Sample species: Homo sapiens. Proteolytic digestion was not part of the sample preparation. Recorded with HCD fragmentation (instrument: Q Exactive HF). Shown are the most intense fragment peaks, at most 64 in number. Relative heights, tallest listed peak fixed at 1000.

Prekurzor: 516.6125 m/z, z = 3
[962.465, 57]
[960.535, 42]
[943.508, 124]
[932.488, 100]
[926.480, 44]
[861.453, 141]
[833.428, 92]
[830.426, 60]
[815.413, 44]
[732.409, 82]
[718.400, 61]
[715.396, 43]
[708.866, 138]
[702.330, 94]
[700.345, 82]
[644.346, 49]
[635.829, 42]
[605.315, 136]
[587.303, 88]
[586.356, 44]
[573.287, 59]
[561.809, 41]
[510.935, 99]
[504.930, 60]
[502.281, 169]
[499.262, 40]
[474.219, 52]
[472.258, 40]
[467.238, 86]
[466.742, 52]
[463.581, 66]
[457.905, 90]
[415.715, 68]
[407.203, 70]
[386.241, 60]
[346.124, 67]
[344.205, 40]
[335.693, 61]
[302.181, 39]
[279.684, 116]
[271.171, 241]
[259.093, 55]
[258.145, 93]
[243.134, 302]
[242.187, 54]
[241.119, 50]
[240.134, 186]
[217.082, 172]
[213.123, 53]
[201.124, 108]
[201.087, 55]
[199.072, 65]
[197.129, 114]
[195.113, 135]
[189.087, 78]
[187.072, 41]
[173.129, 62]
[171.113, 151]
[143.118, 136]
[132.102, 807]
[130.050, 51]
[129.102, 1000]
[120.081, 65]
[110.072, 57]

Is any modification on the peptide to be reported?
No.

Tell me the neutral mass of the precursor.
1546.816 Da, the result of (m/z minus 1.00728) times 3.

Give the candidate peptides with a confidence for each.
KEKTVEDLKSEEL (confidence 0.99)

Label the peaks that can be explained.
132.102  y1
243.134  y2-H2O
240.134  b2-H2O
217.082  internal SE
708.866  b12++
605.315  y5
943.508  b8
201.124  internal TV
510.935  precursor-NH3+++
258.145  b2
833.428  y7
587.303  y5-H2O
700.345  b12-NH3++
189.087  internal SE-CO
407.203  b7-NH3++
415.715  b7++
346.124  internal SEE
199.072  internal SE-H2O
173.129  internal TV-CO
718.400  y6
386.241  b3
830.426  b7
573.287  y10-NH3++
962.465  y8
259.093  internal EE
242.187  internal LK
474.219  internal KSEE
241.119  b2-NH3
644.346  b11++
815.413  y7-H2O
926.480  b8-NH3
586.356  b5
715.396  b6
635.829  b11-NH3++
472.258  b8++

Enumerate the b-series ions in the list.
b2, b3, b5, b6, b7, b8, b11 and b12.

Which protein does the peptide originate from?
Protein Shroom2 (SHROOM2, Q13796), residues 1307 to 1319.